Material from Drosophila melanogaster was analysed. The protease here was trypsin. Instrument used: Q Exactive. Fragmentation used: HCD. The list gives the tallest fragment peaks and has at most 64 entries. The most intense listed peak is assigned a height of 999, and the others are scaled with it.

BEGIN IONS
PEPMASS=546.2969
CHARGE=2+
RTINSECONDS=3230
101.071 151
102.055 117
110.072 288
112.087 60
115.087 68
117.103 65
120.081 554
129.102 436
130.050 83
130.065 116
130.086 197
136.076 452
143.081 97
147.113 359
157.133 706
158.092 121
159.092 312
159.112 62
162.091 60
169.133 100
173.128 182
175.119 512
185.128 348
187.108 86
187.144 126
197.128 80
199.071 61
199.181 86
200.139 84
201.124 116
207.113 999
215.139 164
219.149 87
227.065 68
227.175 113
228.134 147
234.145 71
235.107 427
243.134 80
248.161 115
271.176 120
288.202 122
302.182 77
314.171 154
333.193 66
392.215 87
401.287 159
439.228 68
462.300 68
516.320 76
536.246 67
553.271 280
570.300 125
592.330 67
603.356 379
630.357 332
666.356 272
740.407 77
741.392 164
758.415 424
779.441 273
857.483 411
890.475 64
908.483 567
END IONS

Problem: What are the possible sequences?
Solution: SFVQNDILR [99%]

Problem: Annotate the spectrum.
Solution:
imm. Q	101.071
imm. R-NH3	112.087
imm. F	120.081
y1-NH3	158.092
y1	175.119
a2	207.113
b2	235.107
y2-NH3	271.176
y2	288.202
y3	401.287
y5	630.357
y6-H2O	740.407
y6-NH3	741.392
y6	758.415
y7	857.483